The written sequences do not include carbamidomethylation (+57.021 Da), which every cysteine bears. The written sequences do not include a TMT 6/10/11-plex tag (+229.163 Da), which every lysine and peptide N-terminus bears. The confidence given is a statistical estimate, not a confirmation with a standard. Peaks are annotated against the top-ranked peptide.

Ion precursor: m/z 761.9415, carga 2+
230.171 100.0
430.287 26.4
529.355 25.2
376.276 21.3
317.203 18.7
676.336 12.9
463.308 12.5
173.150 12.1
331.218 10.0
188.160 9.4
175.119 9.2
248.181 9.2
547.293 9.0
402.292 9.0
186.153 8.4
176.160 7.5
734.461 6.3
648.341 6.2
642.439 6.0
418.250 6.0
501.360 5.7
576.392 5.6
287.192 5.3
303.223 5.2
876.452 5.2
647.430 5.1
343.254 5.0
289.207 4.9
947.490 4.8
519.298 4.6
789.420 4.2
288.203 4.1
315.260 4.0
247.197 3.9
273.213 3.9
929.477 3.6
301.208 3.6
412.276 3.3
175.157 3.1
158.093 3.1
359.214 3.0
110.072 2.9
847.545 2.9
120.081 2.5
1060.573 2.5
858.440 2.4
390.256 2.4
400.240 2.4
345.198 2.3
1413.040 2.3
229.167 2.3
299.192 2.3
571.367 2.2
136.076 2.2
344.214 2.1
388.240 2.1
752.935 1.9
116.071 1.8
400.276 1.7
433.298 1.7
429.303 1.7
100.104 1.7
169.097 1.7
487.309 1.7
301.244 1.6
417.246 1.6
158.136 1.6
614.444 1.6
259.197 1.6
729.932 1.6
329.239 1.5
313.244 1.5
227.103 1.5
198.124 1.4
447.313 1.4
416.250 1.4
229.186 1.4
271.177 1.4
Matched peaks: 376.276 y1, 463.308 y2, 576.392 y3, 647.430 y4, 734.461 y5, 847.545 y6, 331.218 b1, 418.250 b2, 547.293 b3, 676.336 b4, 789.420 b5, 876.452 b6, 947.490 b7, 1060.573 b8, 400.240 b2-H2O, 858.440 b6-H2O, 929.477 b7-H2O, 303.223 a1, 390.256 a2, 519.298 a3, 648.341 a4, 752.935 prec-H2O^2+, 230.171 tag ion
First choice: TSEEISALSK
How sure: very high, 99%
Monoisotopic mass: 1521.8656 Da; Mass error: +1.9 ppm; Intensity explained: 49%; Bonds covered: 9 of 9; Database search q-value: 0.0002; Protein's organism: Emiliania huxleyi; Order taken from the database: none

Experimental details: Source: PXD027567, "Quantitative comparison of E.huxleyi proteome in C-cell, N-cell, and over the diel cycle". The biological source of the sample is Emiliania huxleyi. Digestion enzyme: trypsin. The peptide ions were fragmented by HCD; the mass spectrometer was Q Exactive HF.